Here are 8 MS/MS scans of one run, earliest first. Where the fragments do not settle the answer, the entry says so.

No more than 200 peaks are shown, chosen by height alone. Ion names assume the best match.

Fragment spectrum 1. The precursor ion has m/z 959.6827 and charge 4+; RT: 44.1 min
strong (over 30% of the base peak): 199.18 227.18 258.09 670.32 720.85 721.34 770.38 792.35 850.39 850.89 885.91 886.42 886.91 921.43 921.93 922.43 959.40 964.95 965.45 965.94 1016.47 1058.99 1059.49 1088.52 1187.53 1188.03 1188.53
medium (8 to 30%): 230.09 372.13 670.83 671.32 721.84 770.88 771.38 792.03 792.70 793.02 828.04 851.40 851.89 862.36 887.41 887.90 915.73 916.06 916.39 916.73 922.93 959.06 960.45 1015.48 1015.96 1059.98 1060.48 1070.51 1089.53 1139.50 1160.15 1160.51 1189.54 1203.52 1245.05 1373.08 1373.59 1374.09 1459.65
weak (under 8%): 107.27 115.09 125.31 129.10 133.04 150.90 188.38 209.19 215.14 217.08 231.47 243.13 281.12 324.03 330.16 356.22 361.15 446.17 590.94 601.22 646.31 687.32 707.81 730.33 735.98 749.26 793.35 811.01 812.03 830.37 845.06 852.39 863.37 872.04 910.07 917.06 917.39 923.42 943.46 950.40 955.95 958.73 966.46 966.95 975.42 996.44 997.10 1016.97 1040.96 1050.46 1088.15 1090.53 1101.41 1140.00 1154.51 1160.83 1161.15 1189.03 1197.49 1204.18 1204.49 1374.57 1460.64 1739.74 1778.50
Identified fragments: 670.32 [y12++] | 720.85 [y13++ +T] | 770.38 [y14++ +V] | 850.39 [y15++ +C[Carbamidomethyl]] | 885.91 [y16++ +A] | 590.94 [y16+++] | 921.43 [y17++ +A] | 964.95 [y18++ +S] | 1015.48 [y19++ +T] | 1058.99 [y20++ +S] | 1187.53 [y22++ +PC[Carbamidomethyl]] | 792.03 [y22+++] | 1373.08 [y25++ +PC[Carbamidomethyl]N] | 915.73 [y25+++] | 227.18 [b2 +LL] | 356.22 [b3 +E] | 687.32 [b6 +SED] | 1088.52 [b9 +C[Carbamidomethyl]KL] | 1459.65 [b12 +PC[Carbamidomethyl]N] | 730.33 [b12++] | 996.44 [b17++] | 1154.51 [y10-NH3] | 955.95 [y18-H2O++] | 1070.51 [b9-H2O] | 199.18 [a2] | 217.08 [internal ES] | 230.09 [internal PC[Carbamidomethyl]-CO] | 243.13 [internal LE] | 258.09 [internal PC[Carbamidomethyl]] | 330.16 [internal LES] | 361.15 [internal C[Carbamidomethyl]VT] | 372.13 [internal PC[Carbamidomethyl]N] | 446.17 [internal PC[Carbamidomethyl]ST] | 133.04 [imm(C(cam))] | 670.83 [y12++ isotope] | 671.32 [y12++ 2nd isotope] | 721.34 [y13++ isotope] | 721.84 [y13++ 2nd isotope] | 770.88 [y14++ isotope] | 771.38 [y14++ 2nd isotope] | 850.89 [y15++ isotope] | 851.40 [y15++ 2nd isotope] | 851.89 [y15++ 3rd isotope] | 886.42 [y16++ isotope] | 886.91 [y16++ 2nd isotope] | 887.41 [y16++ 3rd isotope] | 916.06 [y25+++ isotope] | 916.39 [y25+++ 2nd isotope] | 916.73 [y25+++ 3rd isotope] | 921.93 [y17++ isotope] | 922.43 [y17++ 2nd isotope] | 922.93 [y17++ 3rd isotope] | 965.45 [y18++ isotope] | 965.94 [y18++ 2nd isotope] | 1059.49 [y20++ isotope] | 1059.98 [y20++ 2nd isotope] | 1060.48 [y20++ 3rd isotope] | 1089.53 [b9 isotope] | 1090.53 [b9 2nd isotope] | 1188.03 [y22++ isotope] | 1188.53 [y22++ 2nd isotope] | 1189.03 [y22++ 3rd isotope] | 1373.59 [y25++ isotope] | 1374.09 [y25++ 2nd isotope]
Rank 1: LLESEDC[Carbamidomethyl]KLPC[Carbamidomethyl]NPC[Carbamidomethyl]STSAAC[Carbamidomethyl]VTPAC[Carbamidomethyl]APRPSC[Carbamidomethyl]APR at M+3
ID confidence: moderate
Lower-ranked matches: LLESEDC[Carbamidomethyl]KLPC[Carbamidomethyl]N[Deamidated]PC[Carbamidomethyl]STSAAC[Carbamidomethyl]VTPAC[Carbamidomethyl]APRPSC[Carbamidomethyl]APR at M+2 [very weak]
Deamidation and a 13C precursor both add about 1 Da.

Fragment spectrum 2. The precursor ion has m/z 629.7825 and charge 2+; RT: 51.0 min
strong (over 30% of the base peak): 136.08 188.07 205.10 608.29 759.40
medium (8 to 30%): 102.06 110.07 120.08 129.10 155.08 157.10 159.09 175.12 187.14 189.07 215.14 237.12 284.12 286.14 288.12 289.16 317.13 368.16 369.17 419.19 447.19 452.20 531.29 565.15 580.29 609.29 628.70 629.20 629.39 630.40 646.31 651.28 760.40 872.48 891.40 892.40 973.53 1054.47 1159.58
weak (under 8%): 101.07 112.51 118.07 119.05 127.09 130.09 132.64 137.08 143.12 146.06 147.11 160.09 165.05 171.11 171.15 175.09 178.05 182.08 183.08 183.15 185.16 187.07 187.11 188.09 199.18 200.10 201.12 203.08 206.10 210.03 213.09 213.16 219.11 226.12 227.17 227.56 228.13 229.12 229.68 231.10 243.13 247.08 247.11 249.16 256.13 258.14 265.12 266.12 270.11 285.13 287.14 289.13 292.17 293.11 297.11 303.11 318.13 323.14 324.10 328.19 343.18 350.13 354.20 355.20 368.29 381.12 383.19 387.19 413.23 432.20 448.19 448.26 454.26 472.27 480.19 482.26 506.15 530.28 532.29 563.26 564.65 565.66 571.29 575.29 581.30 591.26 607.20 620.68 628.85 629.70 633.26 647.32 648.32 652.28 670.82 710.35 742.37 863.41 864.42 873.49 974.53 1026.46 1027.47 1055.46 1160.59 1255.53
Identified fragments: 205.10 [y1 +W] | 368.16 [y2 +Y] | 651.28 [y5 +PGE] | 292.17 [b2 +KY] | 452.20 [b3 +C[Carbamidomethyl]] | 608.29 [b5 +GV] | 891.40 [b8 +PGE] | 1054.47 [b9 +Y] | 633.26 [y5-H2O] | 591.26 [b5-NH3] | 580.29 [a5] | 863.41 [a8] | 284.12 [internal PGE] | 317.13 [internal C[Carbamidomethyl]GV] | 350.13 [internal GEY] | 381.12 [internal YC[Carbamidomethyl]G] | 383.19 [internal VPGE] | 447.19 [internal PGEY] | 480.19 [internal YC[Carbamidomethyl]GV] | 102.06 [imm(E)] | 136.08 [imm(Y)] | 159.09 [imm(W)] | 137.08 [imm(Y) isotope] | 160.09 [imm(W) isotope] | 206.10 [y1 isotope] | 285.13 [internal PGE isotope] | 318.13 [internal C[Carbamidomethyl]GV isotope] | 448.19 [internal PGEY isotope] | 581.30 [a5 isotope] | 609.29 [b5 isotope] | 652.28 [y5 isotope] | 864.42 [a8 isotope] | 892.40 [b8 isotope] | 1055.46 [b9 isotope]
Rank 1: KYC[Carbamidomethyl]GVPGEYW
ID confidence: weak

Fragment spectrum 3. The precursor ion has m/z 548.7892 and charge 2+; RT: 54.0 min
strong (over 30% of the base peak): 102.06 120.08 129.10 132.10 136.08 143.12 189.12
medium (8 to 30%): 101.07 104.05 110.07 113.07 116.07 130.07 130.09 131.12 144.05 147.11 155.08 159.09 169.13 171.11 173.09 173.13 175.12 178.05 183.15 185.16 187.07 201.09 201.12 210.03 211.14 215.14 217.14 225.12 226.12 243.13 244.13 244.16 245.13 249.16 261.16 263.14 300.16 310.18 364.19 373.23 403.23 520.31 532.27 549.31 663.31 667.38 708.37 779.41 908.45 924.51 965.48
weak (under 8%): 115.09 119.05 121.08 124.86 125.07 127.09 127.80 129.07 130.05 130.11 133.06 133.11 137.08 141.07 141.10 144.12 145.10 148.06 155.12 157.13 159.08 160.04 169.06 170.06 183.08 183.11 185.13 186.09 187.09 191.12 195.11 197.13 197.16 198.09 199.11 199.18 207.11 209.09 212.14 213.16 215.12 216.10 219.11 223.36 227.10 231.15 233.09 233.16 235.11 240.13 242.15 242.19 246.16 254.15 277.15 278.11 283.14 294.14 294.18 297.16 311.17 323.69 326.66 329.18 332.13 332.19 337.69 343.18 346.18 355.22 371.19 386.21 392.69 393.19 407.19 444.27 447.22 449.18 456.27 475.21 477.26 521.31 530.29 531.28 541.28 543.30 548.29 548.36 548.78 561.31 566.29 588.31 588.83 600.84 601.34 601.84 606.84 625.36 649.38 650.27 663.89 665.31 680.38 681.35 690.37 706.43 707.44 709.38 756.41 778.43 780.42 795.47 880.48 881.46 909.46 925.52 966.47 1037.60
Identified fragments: 132.10 [y1 +L] | 189.12 [y2 +G] | 242.19 [b2 +KL] | 373.23 [b3 +M] | 561.31 [b5 +TS] | 708.37 [b6 +F] | 779.41 [b7 +A] | 908.45 [b8 +E] | 965.48 [b9 +G] | 171.11 [y2-H2O] | 300.16 [y3-H2O] | 371.19 [y4-H2O] | 355.22 [b3-H2O] | 456.27 [b4-H2O] | 543.30 [b5-H2O] | 690.37 [b6-H2O] | 346.18 [b6-NH3++] | 680.38 [a6] | 407.19 [internal TSFA] | 102.06 [imm(E)] | 104.05 [imm(M)] | 120.08 [imm(F)] | 121.08 [imm(F) isotope] | 133.11 [y1 isotope] | 709.38 [b6 isotope] | 780.42 [b7 isotope] | 909.46 [b8 isotope] | 966.47 [b9 isotope]
Rank 1: KLMTSFAEGL
ID confidence: very strong

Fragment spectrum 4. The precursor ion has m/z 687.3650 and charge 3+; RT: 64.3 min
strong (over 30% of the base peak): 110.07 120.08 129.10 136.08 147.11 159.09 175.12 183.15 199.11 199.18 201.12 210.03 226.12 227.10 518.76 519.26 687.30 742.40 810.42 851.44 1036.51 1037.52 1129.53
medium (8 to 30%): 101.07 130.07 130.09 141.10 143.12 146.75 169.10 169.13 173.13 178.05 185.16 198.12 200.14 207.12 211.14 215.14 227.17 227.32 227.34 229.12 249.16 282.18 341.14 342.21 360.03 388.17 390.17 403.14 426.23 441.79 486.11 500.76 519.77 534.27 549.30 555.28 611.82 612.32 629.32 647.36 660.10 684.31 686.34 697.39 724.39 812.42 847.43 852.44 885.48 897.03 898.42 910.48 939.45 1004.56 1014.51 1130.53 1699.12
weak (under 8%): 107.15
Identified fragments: 147.11 [y1 +K] | 534.27 [y4 +NC[Carbamidomethyl]L] | 647.36 [y5 +I] | 810.42 [y6 +Y] | 939.45 [y7 +E] | 1036.51 [y8 +P] | 518.76 [y8++] | 227.17 [b2 +IL] | 742.40 [b7] | 910.48 [b9 +PA] | 129.10 [y1-H2O] | 130.09 [y1-NH3] | 724.39 [b7-H2O] | 199.18 [a2] | 282.18 [internal PAI] | 390.17 [internal PEY] | 403.14 [internal DTGE] | 136.08 [imm(Y)] | 519.26 [y8++ isotope] | 519.77 [y8++ 2nd isotope] | 1037.52 [y8 isotope]
Rank 1: ILIDTGEPAIPEYINC[Carbamidomethyl]LK at M+1
ID confidence: very strong

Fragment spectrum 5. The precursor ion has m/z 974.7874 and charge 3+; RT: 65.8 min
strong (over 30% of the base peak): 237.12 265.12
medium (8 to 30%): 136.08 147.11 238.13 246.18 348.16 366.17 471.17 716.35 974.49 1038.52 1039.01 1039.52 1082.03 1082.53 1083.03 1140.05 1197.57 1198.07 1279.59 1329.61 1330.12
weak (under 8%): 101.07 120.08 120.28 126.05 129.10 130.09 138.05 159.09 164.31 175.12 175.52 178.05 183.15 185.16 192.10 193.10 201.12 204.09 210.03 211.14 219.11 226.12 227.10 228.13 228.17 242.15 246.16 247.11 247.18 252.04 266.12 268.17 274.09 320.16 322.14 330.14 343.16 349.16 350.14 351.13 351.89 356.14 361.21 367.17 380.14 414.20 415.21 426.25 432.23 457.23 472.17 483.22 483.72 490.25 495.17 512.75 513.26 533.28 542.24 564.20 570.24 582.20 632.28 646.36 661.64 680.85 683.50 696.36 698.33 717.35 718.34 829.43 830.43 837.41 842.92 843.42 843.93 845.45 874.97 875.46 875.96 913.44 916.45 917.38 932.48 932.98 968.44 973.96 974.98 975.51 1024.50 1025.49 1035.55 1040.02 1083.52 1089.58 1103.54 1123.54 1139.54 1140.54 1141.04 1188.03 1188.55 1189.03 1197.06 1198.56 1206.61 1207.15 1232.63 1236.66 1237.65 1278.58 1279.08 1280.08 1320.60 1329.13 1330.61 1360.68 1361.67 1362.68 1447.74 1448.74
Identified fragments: 147.11 [y1 +K] | 246.18 [y2 +V] | 361.21 [y3 +D] | 490.25 [y4 +E] | 716.35 [y6 +PE] | 829.43 [y7 +L] | 415.21 [y7++] | 1089.58 [y9 +FI] | 680.85 [y11++ +RD] | 874.97 [y14++ +FQL] | 932.48 [y15++ +D] | 1038.52 [y17++ +PD] | 1082.03 [y18++ +S] | 1139.54 [y19++ +D] | 1197.06 [y20++ +D] | 1278.58 [y21++ +Y] | 1329.13 [y22++ +T] | 265.12 [b2 +TY] | 366.17 [b3 +T] | 129.10 [y1-H2O] | 130.09 [y1-NH3] | 228.17 [y2-H2O] | 698.33 [y6-H2O] | 1188.03 [y20-H2O++] | 1188.55 [y20-NH3++] | 1320.60 [y22-NH3++] | 247.11 [b2-H2O] | 348.16 [b3-H2O] | 237.12 [a2] | 968.44 [precursor-H2O+++] | 183.15 [internal LP-CO] | 211.14 [internal LP] | 227.10 [internal PE] | 242.15 [internal QL] | 356.14 [internal PEE] | 380.14 [internal TYD] | 471.17 [internal PEED] | 495.17 [internal TYDD] | 570.24 [internal PEEDV] | 101.07 [imm(Q)] | 120.08 [imm(F)] | 136.08 [imm(Y)] | 238.13 [a2 isotope] | 247.18 [y2 isotope] | 266.12 [b2 isotope] | 349.16 [b3-H2O isotope] | 367.17 [b3 isotope] | 717.35 [y6 isotope] | 830.43 [y7 isotope] | 875.46 [y14++ isotope] | 875.96 [y14++ 2nd isotope] | 932.98 [y15++ isotope] | 1039.01 [y17++ isotope] | 1039.52 [y17++ 2nd isotope] | 1040.02 [y17++ 3rd isotope] | 1082.53 [y18++ isotope] | 1083.03 [y18++ 2nd isotope] | 1083.52 [y18++ 3rd isotope] | 1140.05 [y19++ isotope] | 1140.54 [y19++ 2nd isotope] | 1141.04 [y19++ 3rd isotope] | 1279.08 [y21++ isotope] | 1279.59 [y21++ 2nd isotope] | 1280.08 [y21++ 3rd isotope]
Rank 1: TYTYDDSPDDFQLRDFILPEEDVK at M+1
ID confidence: very strong

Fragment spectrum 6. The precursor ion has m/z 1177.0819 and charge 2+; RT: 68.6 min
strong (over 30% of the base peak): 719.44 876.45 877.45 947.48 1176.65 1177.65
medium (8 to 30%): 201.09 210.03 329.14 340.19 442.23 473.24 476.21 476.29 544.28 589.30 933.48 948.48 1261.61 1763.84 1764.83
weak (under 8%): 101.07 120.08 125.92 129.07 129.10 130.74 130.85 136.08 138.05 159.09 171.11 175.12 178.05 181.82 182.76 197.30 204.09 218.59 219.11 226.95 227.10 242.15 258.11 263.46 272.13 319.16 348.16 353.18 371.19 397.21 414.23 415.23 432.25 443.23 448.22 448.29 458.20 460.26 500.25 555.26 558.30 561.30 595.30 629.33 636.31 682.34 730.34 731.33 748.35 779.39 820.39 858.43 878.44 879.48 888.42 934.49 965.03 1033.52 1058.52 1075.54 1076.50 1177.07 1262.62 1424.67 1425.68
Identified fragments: 319.16 [y3 +GDK] | 432.25 [y4 +L] | 595.30 [y5 +Y] | 682.34 [y6 +S] | 779.39 [y7 +P] | 876.45 [y8 +P] | 947.48 [y9 +A] | 1075.54 [y10 +Q] | 1261.61 [y11 +W] | 1424.67 [y12 +Y] | 1763.84 [y15 +PEL] | 171.11 [b2 +LG] | 242.15 [b3 +A] | 371.19 [b4 +E] | 442.23 [b5 +A] | 589.30 [b6 +F] | 129.10 [y1-H2O] | 414.23 [y4-H2O] | 858.43 [y8-H2O] | 1058.52 [y10-NH3] | 353.18 [b4-H2O] | 561.30 [a6] | 129.07 [internal GA] | 201.09 [internal AE] | 219.11 [internal AF] | 227.10 [internal PE] | 258.11 [internal GAE] | 272.13 [internal AEA] | 329.14 [internal GAEA] | 340.19 [internal PEL] | 348.16 [internal EAF] | 558.30 [internal PPSYL] | 101.07 [imm(Q)] | 120.08 [imm(F)] | 136.08 [imm(Y)] | 159.09 [imm(W)] | 877.45 [y8 isotope] | 948.48 [y9 isotope] | 1262.62 [y11 isotope] | 1425.68 [y12 isotope] | 1764.83 [y15 isotope]
Rank 1: LGAEAFPELYWQAPPSYLGDK at M+1
ID confidence: very strong

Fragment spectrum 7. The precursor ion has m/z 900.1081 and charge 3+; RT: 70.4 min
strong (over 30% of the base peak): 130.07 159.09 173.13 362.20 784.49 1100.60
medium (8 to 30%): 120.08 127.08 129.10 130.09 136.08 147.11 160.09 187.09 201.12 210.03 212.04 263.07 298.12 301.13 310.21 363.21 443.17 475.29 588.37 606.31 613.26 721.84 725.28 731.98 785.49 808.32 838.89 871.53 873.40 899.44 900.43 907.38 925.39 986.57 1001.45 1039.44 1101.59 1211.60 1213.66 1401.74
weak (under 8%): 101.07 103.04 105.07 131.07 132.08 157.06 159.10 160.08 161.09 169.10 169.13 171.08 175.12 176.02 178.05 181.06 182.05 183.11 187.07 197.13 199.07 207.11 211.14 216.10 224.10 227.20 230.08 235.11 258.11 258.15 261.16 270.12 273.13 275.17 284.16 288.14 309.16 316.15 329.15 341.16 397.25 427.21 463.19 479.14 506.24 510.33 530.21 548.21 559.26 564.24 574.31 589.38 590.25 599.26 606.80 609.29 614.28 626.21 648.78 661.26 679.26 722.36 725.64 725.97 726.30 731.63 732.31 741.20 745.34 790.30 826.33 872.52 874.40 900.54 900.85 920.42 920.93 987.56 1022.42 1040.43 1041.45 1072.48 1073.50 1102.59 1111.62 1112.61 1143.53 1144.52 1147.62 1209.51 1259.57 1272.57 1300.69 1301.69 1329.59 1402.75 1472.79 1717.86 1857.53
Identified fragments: 147.11 [y1 +K] | 275.17 [y2 +Q] | 362.20 [y3 +S] | 475.29 [y4 +I] | 588.37 [y5 +L] | 784.49 [y7 +PV] | 871.53 [y8 +S] | 986.57 [y9 +D] | 1100.60 [y10 +N] | 1213.66 [y11 +L] | 1300.69 [y12 +S] | 1401.74 [y13 +T] | 1472.79 [y14 +A] | 201.12 [b2 +TV] | 316.15 [b3 +D] | 463.19 [b4 +M[Oxidation]] | 564.24 [b5 +T] | 679.26 [b6 +D] | 826.33 [b7 +F] | 925.39 [b8 +V] | 1039.44 [b9 +N] | 129.10 [y1-H2O] | 130.09 [y1-NH3] | 258.15 [y2-NH3] | 183.11 [b2-H2O] | 661.26 [b6-H2O] | 808.32 [b7-H2O] | 907.38 [b8-H2O] | 1022.42 [b9-NH3] | 173.13 [a2] | 169.13 [internal PV-CO] | 197.13 [internal PV] | 216.10 [internal SQ] | 230.08 [internal ND] | 263.07 [internal DM[Oxidation]] | 273.13 [internal NW-CO] | 284.16 [internal SPV] | 301.13 [internal NW] | 310.21 [internal PVL] | 479.14 [internal DM[Oxidation]TD] | 510.33 [internal PVLIS] | 101.07 [imm(Q)] | 120.08 [imm(F)] | 159.09 [imm(W)] | 160.09 [imm(W) isotope] | 363.21 [y3 isotope] | 589.38 [y5 isotope] | 785.49 [y7 isotope] | 1040.43 [b9 isotope] | 1101.59 [y10 isotope] | 1301.69 [y12 isotope] | 1402.75 [y13 isotope]
Rank 1: TVDM[Oxidation]TDFVNWATSLNDSPVLISQK at M+1
ID confidence: very strong

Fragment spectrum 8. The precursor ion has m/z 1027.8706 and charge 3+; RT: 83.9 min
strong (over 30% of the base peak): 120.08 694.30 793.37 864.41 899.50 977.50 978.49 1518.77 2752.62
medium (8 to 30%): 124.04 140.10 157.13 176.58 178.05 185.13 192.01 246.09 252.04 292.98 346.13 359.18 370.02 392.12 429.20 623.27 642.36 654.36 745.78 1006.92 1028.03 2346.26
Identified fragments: 623.27 [y5] | 694.30 [y6 +A] | 793.37 [y7 +V] | 864.41 [y8 +A] | 977.50 [y9 +L] | 1518.77 [y14] | 185.13 [b2 +AI] | 642.36 [b6] | 899.50 [b9 +TGV] | 157.13 [a2] | 246.09 [internal MN] | 346.13 [internal SEE] | 359.18 [internal IMN] | 429.20 [internal PTTE] | 120.08 [imm(F)]
Rank 1: AIMNLVTGVTSLTFNPTTEILAVASEEMK at M+1
ID confidence: strong

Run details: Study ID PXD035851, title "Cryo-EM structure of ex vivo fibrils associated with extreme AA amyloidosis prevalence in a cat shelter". The sample analysed here came from Felis catus. AA amyloid fibrils were extracted post-mortem from the kidney of a domestic short hair cat that died of renal failure in a shelter with high AA amyloidosis prevalence. The fibril extract was analysed by cryo-EM for structure and by LC-MS/MS to identify the fibril protein (serum amyloid A). There is a single proteomics run and no comparison groups. Sample conditions: strain: domestic short hair; material: kidney; health: AA amyloidosis with renal failure; setting: animal shelter. Peptides were produced with trypsin as the protease. Data were collected with HCD fragmentation on Q Exactive.